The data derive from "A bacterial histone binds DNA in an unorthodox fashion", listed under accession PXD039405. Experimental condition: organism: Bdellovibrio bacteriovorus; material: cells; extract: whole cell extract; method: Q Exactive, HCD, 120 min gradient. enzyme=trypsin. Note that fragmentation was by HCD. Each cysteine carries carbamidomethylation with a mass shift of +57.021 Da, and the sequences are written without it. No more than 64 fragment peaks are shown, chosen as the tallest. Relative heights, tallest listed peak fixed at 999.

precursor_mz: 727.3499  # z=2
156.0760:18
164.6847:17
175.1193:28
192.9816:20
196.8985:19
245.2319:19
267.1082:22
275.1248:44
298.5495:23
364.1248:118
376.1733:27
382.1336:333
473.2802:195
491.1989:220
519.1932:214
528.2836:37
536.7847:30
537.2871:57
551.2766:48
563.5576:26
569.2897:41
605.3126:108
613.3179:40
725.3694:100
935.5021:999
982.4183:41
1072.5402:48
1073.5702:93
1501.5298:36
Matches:
- DEHHPLHDLNAR (99%)
Mods: none
Elemental formula: C61H92N22O20
Calculated monoisotopic mass: 1452.6858 Da
Mass error: -0.4 ppm
Share of listed intensity explained: 80%
Cleavages seen: 6 of 11
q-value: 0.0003
Observed mass: 1452.685 Da
Order not fixed by the main ion series: D1-E2, P5-L6, H7-D8, L9-A11
Marked peaks: 175.1193 (y1), 267.1082 (int(EH)), 275.1248 (int(HH)), 364.1248 (b3-H2O), 382.1336 (b3), 473.2802 (y4), 491.1989 (a4), 519.1932 (b4), 536.7847 (y9++), 605.3126 (y10++), 725.3694 (y6), 935.5021 (y8)